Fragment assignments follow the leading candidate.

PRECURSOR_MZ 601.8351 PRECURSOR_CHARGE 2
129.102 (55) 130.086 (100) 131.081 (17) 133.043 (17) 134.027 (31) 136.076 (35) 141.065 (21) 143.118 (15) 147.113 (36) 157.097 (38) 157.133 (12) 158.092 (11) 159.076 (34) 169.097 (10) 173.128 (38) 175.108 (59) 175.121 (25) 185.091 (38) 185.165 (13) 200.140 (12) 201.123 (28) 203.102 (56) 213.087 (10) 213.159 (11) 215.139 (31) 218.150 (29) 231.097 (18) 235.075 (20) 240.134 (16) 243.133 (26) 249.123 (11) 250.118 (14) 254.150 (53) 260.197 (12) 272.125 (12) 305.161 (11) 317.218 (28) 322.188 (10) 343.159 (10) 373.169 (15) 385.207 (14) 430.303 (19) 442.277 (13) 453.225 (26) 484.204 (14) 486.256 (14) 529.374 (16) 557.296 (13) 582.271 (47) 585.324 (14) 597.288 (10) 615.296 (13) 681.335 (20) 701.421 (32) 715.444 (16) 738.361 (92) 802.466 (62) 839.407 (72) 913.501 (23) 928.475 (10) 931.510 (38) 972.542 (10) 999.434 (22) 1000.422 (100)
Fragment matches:
y1-18	129.102
y1-17	130.086
a2	131.081
b2-18	141.065
y1	147.113
b2	159.076
y2-18	200.140
y2-17	201.123
y2	218.150
b3-18	254.150
internal-GDV	272.125
y3	317.218
internal-TGDV	373.169
internal-GDVL	385.207
y4	430.303
y5	529.374
y7	701.421
y8	802.466
y9-18	913.501
y9	931.510
Peptide call: ASLETGDVLVAK
ID confidence: very high
Modifications: none
Matched intensity: 37%
Bond coverage: 9 of 11
Precursor neutral mass: 1201.656 Da
Residues whose order the peaks leave open: A1-S2, G6-D7
Likely also present: TTC(cam)TGVEMFR (2+, m/z 601.27): b2 203.102, y2 322.188, y3 453.225, y4 582.271, y5 681.335, y6 738.361, y7 839.407, y8 999.434

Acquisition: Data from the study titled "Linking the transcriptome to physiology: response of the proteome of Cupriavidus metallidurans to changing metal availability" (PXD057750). Sample organism: Cupriavidus metallidurans CH34. Conditions of this sample: medium: Tris-buffered mineral salt medium with sodium gluconate. The enzyme used for digestion was trypsin. The mass spectrometer used was Orbitrap Exploris 480, with HCD as the fragmentation method.